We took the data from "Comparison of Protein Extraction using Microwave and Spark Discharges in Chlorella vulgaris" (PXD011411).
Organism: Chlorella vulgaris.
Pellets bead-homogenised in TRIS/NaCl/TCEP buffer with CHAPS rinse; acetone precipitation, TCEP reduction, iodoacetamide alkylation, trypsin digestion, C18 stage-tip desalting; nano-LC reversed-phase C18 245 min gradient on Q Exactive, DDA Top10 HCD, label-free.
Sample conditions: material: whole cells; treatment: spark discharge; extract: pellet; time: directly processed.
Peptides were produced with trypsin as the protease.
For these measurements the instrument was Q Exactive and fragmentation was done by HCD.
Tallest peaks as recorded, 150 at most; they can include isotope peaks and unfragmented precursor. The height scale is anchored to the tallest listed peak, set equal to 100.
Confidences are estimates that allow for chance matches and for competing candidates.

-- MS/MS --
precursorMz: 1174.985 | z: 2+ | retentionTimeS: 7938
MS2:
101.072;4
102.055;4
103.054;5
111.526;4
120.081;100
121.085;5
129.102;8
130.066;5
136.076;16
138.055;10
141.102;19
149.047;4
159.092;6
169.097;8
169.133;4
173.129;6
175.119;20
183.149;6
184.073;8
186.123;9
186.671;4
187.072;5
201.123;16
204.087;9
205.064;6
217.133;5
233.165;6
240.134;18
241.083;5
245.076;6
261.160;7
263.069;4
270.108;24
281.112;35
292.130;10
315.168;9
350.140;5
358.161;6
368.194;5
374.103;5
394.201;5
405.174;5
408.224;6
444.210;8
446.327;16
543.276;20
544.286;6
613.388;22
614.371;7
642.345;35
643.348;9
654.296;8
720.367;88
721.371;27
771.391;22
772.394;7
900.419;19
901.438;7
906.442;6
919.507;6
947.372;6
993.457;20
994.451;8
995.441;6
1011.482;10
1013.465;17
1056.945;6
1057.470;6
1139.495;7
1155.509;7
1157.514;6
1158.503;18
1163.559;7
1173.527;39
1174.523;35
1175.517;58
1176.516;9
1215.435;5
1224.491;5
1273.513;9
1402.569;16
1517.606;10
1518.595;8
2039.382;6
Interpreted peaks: 102.055 E immonium, 120.081 F immonium, 121.085 F immonium M+1, 186.123 b1, 281.112 y2, 292.130 int. GFS, 315.168 b2, 358.161 int. EEV, 394.201 y3, 444.210 b3, 543.276 b4, 642.345 b5, 643.348 b5 M+1, 771.391 b6, 772.394 b6 M+1, 900.419 b7, 947.372 y8, 1011.482 b8-H2O, 1158.503 b9, 1402.569 b11, 1517.606 b12
Peptide candidates:
#1 (+57.02)-KEEVVEEEEDEDM(+15.99)GFSLFD, strong, 85%
Modifications: carbamidomethylation on the N-terminus and oxidation on M13
Backbone bonds with an ion: 12 of 18
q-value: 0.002
Residues whose order the peaks leave open: D10-E11, M13-S16, F18-D19